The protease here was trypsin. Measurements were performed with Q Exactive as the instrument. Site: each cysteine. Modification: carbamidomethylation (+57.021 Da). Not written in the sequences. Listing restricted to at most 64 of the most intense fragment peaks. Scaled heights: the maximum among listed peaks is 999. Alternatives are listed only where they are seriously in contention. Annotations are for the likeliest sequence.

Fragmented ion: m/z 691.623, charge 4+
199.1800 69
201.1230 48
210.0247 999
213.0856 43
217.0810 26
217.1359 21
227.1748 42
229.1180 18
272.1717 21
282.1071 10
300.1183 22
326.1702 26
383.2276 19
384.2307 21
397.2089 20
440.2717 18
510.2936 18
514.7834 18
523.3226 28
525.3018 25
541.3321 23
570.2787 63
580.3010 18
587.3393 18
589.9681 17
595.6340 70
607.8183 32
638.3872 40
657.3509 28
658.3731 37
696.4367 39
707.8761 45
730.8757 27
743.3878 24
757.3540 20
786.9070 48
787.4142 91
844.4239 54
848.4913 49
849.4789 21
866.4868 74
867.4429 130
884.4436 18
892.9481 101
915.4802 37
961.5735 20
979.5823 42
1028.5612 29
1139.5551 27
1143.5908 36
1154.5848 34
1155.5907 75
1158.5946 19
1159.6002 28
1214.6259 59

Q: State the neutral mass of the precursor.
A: It comes to 2762.463 Da, via (m/z − 1.00728) × 4.

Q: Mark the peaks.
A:
201.1230  a2
229.1180  b2
282.1071  internal-PDS-H2O
300.1183  internal-PDS
326.1702  internal-PLD
397.2089  internal-APLD
440.2717  y3
514.7834  y8^2+
523.3226  b5-H2O
541.3321  b5
587.3393  y4
595.6340  y16^3+
607.8183  y10^2+
638.3872  b6
657.3509  y11^2+
658.3731  y5
707.8761  y12^2+
743.3878  y13^2+
786.9070  y14^2+
787.4142  y6
844.4239  y15^2+
848.4913  b8-H2O
849.4789  b8-NH3
866.4868  b8
884.4436  y16-NH3^2+
892.9481  y16^2+
915.4802  y7
961.5735  b9-H2O
979.5823  b9
1028.5612  y8
1143.5908  y9
1214.6259  y10

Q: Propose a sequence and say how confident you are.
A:
1) EVLKAPLDLPDSATVADLQEAFHKR	secure, 99%